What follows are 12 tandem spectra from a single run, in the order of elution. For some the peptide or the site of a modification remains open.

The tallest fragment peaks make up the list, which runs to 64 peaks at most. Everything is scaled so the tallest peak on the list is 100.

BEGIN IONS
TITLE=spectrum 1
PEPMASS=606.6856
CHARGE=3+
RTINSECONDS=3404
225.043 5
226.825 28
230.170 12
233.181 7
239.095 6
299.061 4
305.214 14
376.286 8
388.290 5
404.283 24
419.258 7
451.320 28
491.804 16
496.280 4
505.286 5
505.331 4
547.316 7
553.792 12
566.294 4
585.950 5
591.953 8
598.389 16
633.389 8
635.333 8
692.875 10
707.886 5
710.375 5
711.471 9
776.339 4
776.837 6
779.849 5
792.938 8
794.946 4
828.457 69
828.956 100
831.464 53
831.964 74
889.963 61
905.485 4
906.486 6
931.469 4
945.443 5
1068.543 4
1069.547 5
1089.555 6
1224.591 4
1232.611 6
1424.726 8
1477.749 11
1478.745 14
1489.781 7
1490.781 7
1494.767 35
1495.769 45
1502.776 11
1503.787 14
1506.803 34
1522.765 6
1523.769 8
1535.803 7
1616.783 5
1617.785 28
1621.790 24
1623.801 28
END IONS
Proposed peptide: [+304.2071]-VTQSDRDLFK[+304.2071] via the M+1 peak (prob. 90%)
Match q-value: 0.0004
Neutral mass: 1817.035 Da (M+1 peak)
Order not fixed by the main ion series: S4-D5
Assignments: 451.320 = y1, 598.389 = y2, 711.471 = y3, 491.804 = y5²⁺, 404.283 = b1, 505.331 = b2, 633.389 = b3, 496.280 = b6²⁺, 553.792 = b7²⁺, 1089.555 = b7-NH3, 376.286 = a1, 305.214 = tag ion

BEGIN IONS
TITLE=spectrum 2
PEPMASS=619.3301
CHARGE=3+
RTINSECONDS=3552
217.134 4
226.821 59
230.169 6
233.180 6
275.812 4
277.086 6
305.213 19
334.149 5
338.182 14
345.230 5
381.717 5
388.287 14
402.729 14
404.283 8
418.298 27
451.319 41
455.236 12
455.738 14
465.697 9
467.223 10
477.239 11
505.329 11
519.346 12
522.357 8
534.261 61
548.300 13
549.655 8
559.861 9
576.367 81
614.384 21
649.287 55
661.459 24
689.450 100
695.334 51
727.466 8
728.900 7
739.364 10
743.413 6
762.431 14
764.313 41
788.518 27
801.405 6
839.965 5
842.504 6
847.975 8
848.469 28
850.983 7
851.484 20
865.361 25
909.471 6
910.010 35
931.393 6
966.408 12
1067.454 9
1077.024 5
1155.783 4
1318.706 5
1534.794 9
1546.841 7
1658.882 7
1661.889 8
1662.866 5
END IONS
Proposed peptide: [+304.2071]-LTGIVTTTDN[+0.9840]GGSTGR via the M+1 peak (prob. 75%)
Neutral mass: 1854.968 Da (M+1 peak)
Assignments: 477.239 = y5, 534.261 = y6, 649.287 = y7, 764.313 = y8, 865.361 = y9, 966.408 = y10, 1067.454 = y11, 418.298 = b1, 519.346 = b2, 576.367 = b3, 689.450 = b4, 788.518 = b5, 661.459 = a4, 305.213 = tag ion

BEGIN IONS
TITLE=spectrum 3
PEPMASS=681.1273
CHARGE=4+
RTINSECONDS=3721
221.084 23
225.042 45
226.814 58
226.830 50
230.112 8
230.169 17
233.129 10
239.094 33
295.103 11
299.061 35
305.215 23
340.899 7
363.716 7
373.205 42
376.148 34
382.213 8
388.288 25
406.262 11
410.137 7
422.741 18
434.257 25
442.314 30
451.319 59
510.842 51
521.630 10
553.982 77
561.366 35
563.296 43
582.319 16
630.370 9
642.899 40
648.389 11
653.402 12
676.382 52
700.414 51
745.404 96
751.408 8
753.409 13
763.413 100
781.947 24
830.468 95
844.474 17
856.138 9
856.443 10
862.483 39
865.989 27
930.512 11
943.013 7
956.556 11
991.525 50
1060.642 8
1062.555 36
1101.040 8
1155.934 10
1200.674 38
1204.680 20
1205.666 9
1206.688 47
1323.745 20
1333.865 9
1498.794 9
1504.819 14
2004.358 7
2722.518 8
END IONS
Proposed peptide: [+304.2071]-ET[+27.9949]ISVEAPYDYTHK[+304.2071]K[+304.2071] (prob. 85%)
Error: -1.5 ppm
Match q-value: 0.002
Neutral mass: 2720.480 Da
Order not fixed by the main ion series: none
Assignments: 451.319 = y1, 442.314 = y2²⁺, 510.842 = y3²⁺, 340.899 = y3³⁺, 561.366 = y4²⁺, 642.899 = y5²⁺, 700.414 = y6²⁺, 781.947 = y7²⁺, 521.630 = y7³⁺, 830.468 = y8²⁺, 553.982 = y8³⁺, 865.989 = y9²⁺, 930.512 = y10²⁺, 434.257 = b1, 563.296 = b2, 676.382 = b3, 763.413 = b4, 862.483 = b5, 991.525 = b6, 1062.555 = b7, 745.404 = b4-H2O, 844.474 = b5-H2O, 406.262 = a1, 648.389 = a3, 376.148 = int(PYD), 305.215 = tag ion

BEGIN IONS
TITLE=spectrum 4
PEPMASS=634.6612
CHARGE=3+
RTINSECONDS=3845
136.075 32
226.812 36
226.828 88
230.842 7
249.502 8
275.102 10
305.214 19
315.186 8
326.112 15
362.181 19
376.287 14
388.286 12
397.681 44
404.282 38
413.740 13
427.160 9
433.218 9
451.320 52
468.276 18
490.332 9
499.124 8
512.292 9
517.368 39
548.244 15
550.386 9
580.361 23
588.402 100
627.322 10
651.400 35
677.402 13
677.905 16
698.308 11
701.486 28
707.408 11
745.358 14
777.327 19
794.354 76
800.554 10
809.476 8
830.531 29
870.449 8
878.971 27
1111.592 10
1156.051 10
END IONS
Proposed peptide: [+304.2071]-VIAIEYDPNRTC[+47.9847]R (prob. 85%)
Error: -1.0 ppm
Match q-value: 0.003
Neutral mass: 1900.962 Da
Order not fixed by the main ion series: Y6-D7, P8-R10, C12-R13
Assignments: 326.112 = y2, 427.160 = y3, 794.354 = y6, 397.681 = y6²⁺, 404.282 = b1, 517.368 = b2, 588.402 = b3, 701.486 = b4, 830.531 = b5, 777.327 = y6-NH3, 376.287 = a1, 136.075 = Y immonium, 305.214 = tag ion

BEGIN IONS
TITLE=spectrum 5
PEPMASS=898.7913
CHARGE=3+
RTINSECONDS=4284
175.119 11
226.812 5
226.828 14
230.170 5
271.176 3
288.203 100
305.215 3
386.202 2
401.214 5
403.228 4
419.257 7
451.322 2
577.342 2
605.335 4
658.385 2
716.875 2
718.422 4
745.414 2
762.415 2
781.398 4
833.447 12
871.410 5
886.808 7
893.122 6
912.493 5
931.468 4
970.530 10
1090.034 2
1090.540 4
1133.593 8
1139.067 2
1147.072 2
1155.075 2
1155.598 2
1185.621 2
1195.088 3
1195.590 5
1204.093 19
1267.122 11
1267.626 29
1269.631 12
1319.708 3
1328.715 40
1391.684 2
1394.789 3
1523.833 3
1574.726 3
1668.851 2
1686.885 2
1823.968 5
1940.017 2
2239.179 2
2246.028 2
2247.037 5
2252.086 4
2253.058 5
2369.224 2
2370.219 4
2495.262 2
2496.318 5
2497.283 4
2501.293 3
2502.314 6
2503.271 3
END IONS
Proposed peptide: [+304.2071]-NWIDK[+304.2071]EEYPQSAAIDLR and a calcium ion in place of two protons (+37.947 Da), position not fixed by the fragments (prob. 90%)
Neutral mass: 2693.352 Da
Assignments: 175.119 = y1, 288.203 = y2, 403.228 = y3, 658.385 = y6, 745.414 = y7, 970.530 = y9, 1133.593 = y10, 1391.684 = y12, 1823.968 = y13, 912.493 = y13²⁺, 419.257 = b1, 605.335 = b2, 718.422 = b3, 871.410 = b4, 716.875 = b6²⁺, 781.398 = b7²⁺, 1090.034 = b13²⁺, 1204.093 = b15²⁺, 271.176 = y2-NH3, 386.202 = y3-NH3, 1195.088 = b15-H2O²⁺, 1195.590 = b15-NH3²⁺, 2503.271 = b16-NH3, 577.342 = a2, 893.122 = precursor-NH3³⁺, 305.215 = tag ion, 1090.540 = b13²⁺+i

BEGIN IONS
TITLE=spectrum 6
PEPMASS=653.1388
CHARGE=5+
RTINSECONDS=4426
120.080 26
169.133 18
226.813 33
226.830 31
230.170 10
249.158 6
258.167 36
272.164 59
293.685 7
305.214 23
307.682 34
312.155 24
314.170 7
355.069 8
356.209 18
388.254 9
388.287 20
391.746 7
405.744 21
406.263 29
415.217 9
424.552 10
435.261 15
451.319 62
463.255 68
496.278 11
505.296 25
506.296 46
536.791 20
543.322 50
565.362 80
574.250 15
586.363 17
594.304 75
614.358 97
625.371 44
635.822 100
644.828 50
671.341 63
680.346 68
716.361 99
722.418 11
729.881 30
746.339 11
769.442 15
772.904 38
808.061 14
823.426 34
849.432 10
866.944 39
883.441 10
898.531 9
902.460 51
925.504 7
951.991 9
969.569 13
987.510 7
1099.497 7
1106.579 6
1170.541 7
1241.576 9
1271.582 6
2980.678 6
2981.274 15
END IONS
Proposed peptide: [+304.2071]-THAPVDFDTAVASTITSHDAGYINK[+304.2071] plus a sodium ion in place of a proton (+21.982 Da), site not determined (prob. 90%)
Neutral mass: 3260.658 Da
Assignments: 451.319 = y1, 565.362 = y2, 898.531 = y5, 969.569 = y6, 1106.579 = y7, 415.217 = y8³⁺, 716.361 = y10²⁺, 772.904 = y11²⁺, 823.426 = y12²⁺, 866.944 = y13²⁺, 902.460 = y14²⁺, 951.991 = y15²⁺, 987.510 = y16²⁺, 883.441 = y22³⁺, 406.263 = b1, 543.322 = b2, 272.164 = b2²⁺, 614.358 = b3, 307.682 = b3²⁺, 356.209 = b4²⁺, 405.744 = b5²⁺, 925.504 = b6, 463.255 = b6²⁺, 536.791 = b7²⁺, 594.304 = b8²⁺, 644.828 = b9²⁺, 680.346 = b10²⁺, 729.881 = b11²⁺, 635.822 = b9-H2O²⁺, 671.341 = b10-H2O²⁺, 586.363 = a3, 312.155 = int(PVD), 574.250 = int(PVDFD), 120.080 = F immonium, 305.214 = tag ion

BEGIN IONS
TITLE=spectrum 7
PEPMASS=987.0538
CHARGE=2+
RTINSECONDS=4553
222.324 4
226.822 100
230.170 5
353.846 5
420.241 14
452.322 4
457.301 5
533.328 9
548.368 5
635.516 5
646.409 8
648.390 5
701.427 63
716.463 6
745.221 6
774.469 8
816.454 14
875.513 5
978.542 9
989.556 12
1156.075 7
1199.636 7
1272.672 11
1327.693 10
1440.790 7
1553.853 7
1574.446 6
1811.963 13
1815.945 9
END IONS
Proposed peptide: [+304.2071]-DLLGATNPAN[+0.9840]ALAGTLR (prob. 99%)
Error: +0.8 ppm
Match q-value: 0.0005
Neutral mass: 1972.093 Da
Order not fixed by the main ion series: G4-A5, P8-A9, A11-R17
Assignments: 701.427 = y7, 816.454 = y8, 1199.636 = y12, 1327.693 = y14, 1440.790 = y15, 1553.853 = y16, 420.241 = b1, 533.328 = b2, 646.409 = b3, 774.469 = b5, 875.513 = b6, 989.556 = b7, 1272.672 = b10, 978.542 = precursor-NH3²⁺

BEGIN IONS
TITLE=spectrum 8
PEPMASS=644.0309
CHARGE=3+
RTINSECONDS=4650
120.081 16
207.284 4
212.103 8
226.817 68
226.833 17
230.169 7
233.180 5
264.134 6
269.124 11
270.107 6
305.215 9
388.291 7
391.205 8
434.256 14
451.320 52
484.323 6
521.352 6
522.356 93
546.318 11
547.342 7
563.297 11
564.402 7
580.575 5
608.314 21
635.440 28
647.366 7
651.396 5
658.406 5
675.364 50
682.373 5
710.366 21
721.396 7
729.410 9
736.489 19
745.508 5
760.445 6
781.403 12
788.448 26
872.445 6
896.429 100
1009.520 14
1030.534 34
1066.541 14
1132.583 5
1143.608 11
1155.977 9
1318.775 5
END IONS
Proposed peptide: [+304.2071]-ET[+27.9949]FADIGQTLAK[+304.2071] (prob. 90%)
Error: +0.2 ppm
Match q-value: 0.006
Neutral mass: 1929.071 Da
Order not fixed by the main ion series: none
Assignments: 451.320 = y1, 522.356 = y2, 635.440 = y3, 736.489 = y4, 434.256 = b1, 563.297 = b2, 710.366 = b3, 781.403 = b4, 896.429 = b5, 1009.520 = b6, 1066.541 = b7, 682.373 = a3, 120.081 = F immonium, 305.215 = tag ion

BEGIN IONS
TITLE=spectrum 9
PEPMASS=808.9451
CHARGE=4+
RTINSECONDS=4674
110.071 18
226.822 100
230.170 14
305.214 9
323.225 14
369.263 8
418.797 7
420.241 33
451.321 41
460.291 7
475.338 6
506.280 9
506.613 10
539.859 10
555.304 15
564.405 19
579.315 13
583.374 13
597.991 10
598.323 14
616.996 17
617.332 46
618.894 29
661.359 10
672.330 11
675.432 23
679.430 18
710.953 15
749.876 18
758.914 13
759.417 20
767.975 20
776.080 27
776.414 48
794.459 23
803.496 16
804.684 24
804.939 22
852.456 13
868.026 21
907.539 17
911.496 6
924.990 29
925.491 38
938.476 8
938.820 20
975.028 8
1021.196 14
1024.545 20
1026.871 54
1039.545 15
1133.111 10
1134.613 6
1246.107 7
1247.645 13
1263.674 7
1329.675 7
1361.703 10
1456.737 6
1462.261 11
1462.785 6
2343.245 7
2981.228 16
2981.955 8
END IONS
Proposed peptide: [+304.2071]-K[+304.2071]VLESAIANAEHND[-18.0106]GADIDDLK[+304.2071] (prob. 45%); or [+304.2071]-K[+304.2071]VLESAIANAEHNDGAD[-18.0106]IDDLK[+304.2071] (prob. 45%)
The fragments leave the site open.
Neutral mass: 3231.751 Da
Assignments (first sequence): 451.321 = y1, 564.405 = y2, 679.430 = y3, 794.459 = y4, 907.539 = y5, 1247.645 = y9, 1361.703 = y10, 749.876 = y11²⁺, 369.263 = b1²⁺, 418.797 = b2²⁺, 475.338 = b3²⁺, 539.859 = b4²⁺, 583.374 = b5²⁺, 618.894 = b6²⁺, 675.432 = b7²⁺, 710.953 = b8²⁺, 767.975 = b9²⁺, 803.496 = b10²⁺, 868.026 = b11²⁺, 776.080 = b17³⁺, 804.684 = precursor-NH3⁴⁺, 110.071 = H immonium, 305.214 = tag ion, 776.414 = b17³⁺+i, 804.939 = precursor-NH3⁴⁺+i

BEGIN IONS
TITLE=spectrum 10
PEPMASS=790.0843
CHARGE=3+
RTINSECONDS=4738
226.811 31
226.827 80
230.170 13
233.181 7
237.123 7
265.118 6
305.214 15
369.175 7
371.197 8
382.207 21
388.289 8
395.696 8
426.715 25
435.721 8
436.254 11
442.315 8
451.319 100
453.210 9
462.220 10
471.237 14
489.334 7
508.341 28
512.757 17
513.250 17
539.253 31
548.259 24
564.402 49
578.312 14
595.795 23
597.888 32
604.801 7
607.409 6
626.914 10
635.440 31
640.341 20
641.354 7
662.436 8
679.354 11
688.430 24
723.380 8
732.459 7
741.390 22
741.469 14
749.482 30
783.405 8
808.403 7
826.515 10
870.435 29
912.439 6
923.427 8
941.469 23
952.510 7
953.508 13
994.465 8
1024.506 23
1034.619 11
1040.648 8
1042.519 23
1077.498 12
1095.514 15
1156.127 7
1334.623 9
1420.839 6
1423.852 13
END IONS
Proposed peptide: [+304.2071]-MGFTEATYEN[+0.9840]GINALK[+304.2071] (prob. 90%)
Error: +1.4 ppm
Neutral mass: 2367.231 Da
Order not fixed by the main ion series: G2-F3, Y8-E9, N10-I12
Assignments: 451.319 = y1, 564.402 = y2, 635.440 = y3, 749.482 = y4, 1034.619 = y7, 436.254 = b1, 640.341 = b3, 741.390 = b4, 870.435 = b5, 941.469 = b6, 1042.519 = b7, 1334.623 = b9, 732.459 = y4-NH3, 723.380 = b4-H2O, 1024.506 = b7-H2O, 305.214 = tag ion

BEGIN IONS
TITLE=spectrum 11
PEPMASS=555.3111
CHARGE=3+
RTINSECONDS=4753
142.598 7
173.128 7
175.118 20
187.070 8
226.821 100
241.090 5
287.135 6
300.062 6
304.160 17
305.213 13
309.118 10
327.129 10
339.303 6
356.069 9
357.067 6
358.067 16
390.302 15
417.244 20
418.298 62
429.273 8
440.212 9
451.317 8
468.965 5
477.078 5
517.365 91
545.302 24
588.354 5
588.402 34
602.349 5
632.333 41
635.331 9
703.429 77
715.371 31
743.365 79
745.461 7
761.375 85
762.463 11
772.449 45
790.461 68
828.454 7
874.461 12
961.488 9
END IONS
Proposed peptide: [+304.2071]-LVADSIT[+27.9949]SQLER (prob. 90%)
Error: +0.1 ppm
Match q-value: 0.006
Neutral mass: 1662.911 Da
Order not fixed by the main ion series: none
Assignments: 175.118 = y1, 304.160 = y2, 417.244 = y3, 545.302 = y4, 632.333 = y5, 761.375 = y6, 874.461 = y7, 961.488 = y8, 418.298 = b1, 517.365 = b2, 588.402 = b3, 703.429 = b4, 790.461 = b5, 287.135 = y2-NH3, 743.365 = y6-H2O, 772.449 = b5-H2O, 390.302 = a1, 762.463 = a5, 187.070 = int(AD), 305.213 = tag ion

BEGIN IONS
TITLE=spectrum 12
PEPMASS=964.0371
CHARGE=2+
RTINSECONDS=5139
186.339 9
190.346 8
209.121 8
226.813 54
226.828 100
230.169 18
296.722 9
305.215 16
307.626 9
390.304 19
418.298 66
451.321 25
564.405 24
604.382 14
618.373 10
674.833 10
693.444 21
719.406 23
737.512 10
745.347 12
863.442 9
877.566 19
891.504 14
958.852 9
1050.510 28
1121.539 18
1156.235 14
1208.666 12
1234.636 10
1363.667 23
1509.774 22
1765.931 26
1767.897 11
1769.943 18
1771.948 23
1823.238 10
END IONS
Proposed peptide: [+304.2071]-IWDS[+27.9949]TDALELK[+304.2071] (prob. 50%); or [+304.2071]-IWDST[+27.9949]DALELK[+304.2071] (prob. 35%)
The fragments leave the site open.
Neutral mass: 1926.060 Da
Assignments (first sequence): 451.321 = y1, 564.405 = y2, 693.444 = y3, 877.566 = y5, 1208.666 = y8, 1509.774 = y10, 418.298 = b1, 604.382 = b2, 719.406 = b3, 1050.510 = b6, 1121.539 = b7, 1234.636 = b8, 1363.667 = b9, 390.304 = a1, 305.215 = tag ion

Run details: Proteins were digested with trypsin. The mass spectrometer was Orbitrap Fusion Lumos.